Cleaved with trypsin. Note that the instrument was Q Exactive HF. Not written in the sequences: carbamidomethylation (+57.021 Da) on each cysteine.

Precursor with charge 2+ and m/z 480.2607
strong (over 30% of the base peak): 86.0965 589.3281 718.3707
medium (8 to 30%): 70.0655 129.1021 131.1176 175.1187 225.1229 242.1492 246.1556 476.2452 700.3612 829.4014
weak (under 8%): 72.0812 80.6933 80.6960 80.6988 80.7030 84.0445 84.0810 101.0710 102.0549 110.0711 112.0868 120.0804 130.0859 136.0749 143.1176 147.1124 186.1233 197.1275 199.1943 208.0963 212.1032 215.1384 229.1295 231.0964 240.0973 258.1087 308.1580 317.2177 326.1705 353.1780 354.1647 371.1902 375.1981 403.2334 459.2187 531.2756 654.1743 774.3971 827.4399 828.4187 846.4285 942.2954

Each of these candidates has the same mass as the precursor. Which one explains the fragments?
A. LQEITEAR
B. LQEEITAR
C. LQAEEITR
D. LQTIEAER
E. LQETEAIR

LQEITEAR (A).

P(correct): 99%
Matched peaks:
  84.0445 imm E-H2O
  86.0965 imm L/I
  101.0710 imm Q
  102.0549 imm E
  112.0868 imm R-NH3
  175.1187 y1
  197.1275 internal IT-H2O
  215.1384 internal IT
  225.1229 b2-NH3
  229.1295 y2-NH3
  231.0964 internal TE
  240.0973 internal QE-H2O
  242.1492 b2
  246.1556 y2
  258.1087 internal QE
  353.1780 b3-H2O
  354.1647 b3-NH3
  371.1902 b3
  375.1981 y3
  459.2187 y4-NH3
  476.2452 y4
  589.3281 y5
  700.3612 y6-H2O
  718.3707 y6
  828.4187 y7-H2O
  829.4014 y7-NH3
  846.4285 y7